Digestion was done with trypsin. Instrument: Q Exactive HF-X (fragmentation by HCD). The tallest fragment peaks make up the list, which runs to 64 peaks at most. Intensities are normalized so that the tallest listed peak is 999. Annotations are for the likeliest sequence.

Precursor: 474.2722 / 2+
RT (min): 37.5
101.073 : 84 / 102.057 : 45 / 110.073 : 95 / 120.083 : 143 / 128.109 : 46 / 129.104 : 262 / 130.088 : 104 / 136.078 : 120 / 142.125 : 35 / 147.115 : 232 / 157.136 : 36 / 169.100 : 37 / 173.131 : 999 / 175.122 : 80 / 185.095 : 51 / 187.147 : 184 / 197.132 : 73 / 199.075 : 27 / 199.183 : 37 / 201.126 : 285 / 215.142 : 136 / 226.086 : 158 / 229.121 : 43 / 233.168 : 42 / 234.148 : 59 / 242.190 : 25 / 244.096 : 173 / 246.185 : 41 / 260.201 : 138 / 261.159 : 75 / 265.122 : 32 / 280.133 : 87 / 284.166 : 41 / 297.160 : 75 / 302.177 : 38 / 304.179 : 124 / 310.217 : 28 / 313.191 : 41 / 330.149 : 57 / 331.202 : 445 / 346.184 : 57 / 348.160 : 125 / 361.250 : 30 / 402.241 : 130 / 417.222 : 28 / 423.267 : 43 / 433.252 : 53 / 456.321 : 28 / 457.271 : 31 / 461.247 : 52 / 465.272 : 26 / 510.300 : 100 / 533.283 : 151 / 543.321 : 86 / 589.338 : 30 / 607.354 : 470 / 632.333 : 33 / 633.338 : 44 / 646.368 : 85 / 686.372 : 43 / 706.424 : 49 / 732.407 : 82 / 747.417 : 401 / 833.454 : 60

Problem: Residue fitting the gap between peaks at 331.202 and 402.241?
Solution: Gap 71.039: alanine (A), residue mass 71.037.

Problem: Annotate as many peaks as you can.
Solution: y1+ +K = 147.12 | y2+ +S = 234.15 | y3+ +P = 331.20 | y4+ +A = 402.24 | y5+ +M = 533.28 | y6+ +L = 646.37 | y7+ +T = 747.42 | b2+ +TV = 201.13 | b3+ +T = 302.18 | y1-H2O+ = 129.10 | y1-NH3+ = 130.09 | y3-H2O+ = 313.19 | b3-H2O+ = 284.17 | a2+ = 173.13 | internal AP = 169.10 | internal PS = 185.10 | internal TL-CO = 187.15 | internal TL-H2O = 197.13 | internal TL = 215.14 | internal TLM = 346.18 | internal TLMA = 417.22

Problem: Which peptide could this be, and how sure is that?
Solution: TVTLMAPSK, secure
Likely also present: ENVPSYLK (2+), giving b2+ = 244.10 | y2+ = 260.20 | y3+ = 423.27 | y4+ = 510.30 | y5+ = 607.35 | y6+ = 706.42